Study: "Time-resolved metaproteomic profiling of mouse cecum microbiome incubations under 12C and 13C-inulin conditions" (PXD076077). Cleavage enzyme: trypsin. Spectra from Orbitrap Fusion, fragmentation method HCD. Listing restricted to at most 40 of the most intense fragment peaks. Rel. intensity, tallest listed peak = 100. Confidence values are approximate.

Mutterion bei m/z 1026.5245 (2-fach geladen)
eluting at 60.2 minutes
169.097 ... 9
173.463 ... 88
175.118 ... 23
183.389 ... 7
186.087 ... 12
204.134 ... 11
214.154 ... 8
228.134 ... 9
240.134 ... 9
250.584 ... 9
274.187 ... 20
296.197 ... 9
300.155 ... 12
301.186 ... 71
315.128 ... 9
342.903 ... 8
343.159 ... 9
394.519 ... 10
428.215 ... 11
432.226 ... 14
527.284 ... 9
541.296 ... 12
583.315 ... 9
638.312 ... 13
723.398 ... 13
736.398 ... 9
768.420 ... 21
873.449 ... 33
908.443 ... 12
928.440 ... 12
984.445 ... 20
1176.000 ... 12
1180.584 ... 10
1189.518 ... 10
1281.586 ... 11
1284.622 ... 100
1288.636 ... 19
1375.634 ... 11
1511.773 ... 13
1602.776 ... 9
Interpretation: AGLGELNLPANEPGSSIMPGK
How sure: strong, 90%
Mods: none; Monoisotopic mass: 2051.0357 Da; Precursor mass error: -0.6 ppm; Stretches of unproven order: A1-E5, N7-L8, P9-E12, P13-I17, G20-K21
Labelled peaks:
169.097 ... 9 (internal-PA)
173.463 ... 88 (unknown)
175.118 ... 23 (unknown)
183.389 ... 7 (unknown)
186.087 ... 12 (internal-AN)
204.134 ... 11 (y(2))
214.154 ... 8 (a(3))
228.134 ... 9 (internal-LN)
240.134 ... 9 (unknown)
250.584 ... 9 (unknown)
274.187 ... 20 (unknown)
296.197 ... 9 (unknown)
300.155 ... 12 (internal-LGE)
301.186 ... 71 (y(3))
315.128 ... 9 (internal-ANE)
342.903 ... 8 (unknown)
343.159 ... 9 (unknown)
394.519 ... 10 (unknown)
428.215 ... 11 (b(5))
432.226 ... 14 (y(4))
527.284 ... 9 (unknown)
541.296 ... 12 (b(6))
583.315 ... 9 (unknown)
638.312 ... 13 (b(7)-NH3)
723.398 ... 13 (unknown)
736.398 ... 9 (unknown)
768.420 ... 21 (b(8))
873.449 ... 33 (y(9))
908.443 ... 12 (unknown)
928.440 ... 12 (unknown)
984.445 ... 20 (unknown)
1176.000 ... 12 (unknown)
1180.584 ... 10 (unknown)
1189.518 ... 10 (unknown)
1281.586 ... 11 (unknown)
1284.622 ... 100 (y(13))
1288.636 ... 19 (unknown)
1375.634 ... 11 (unknown)
1511.773 ... 13 (unknown)
1602.776 ... 9 (unknown)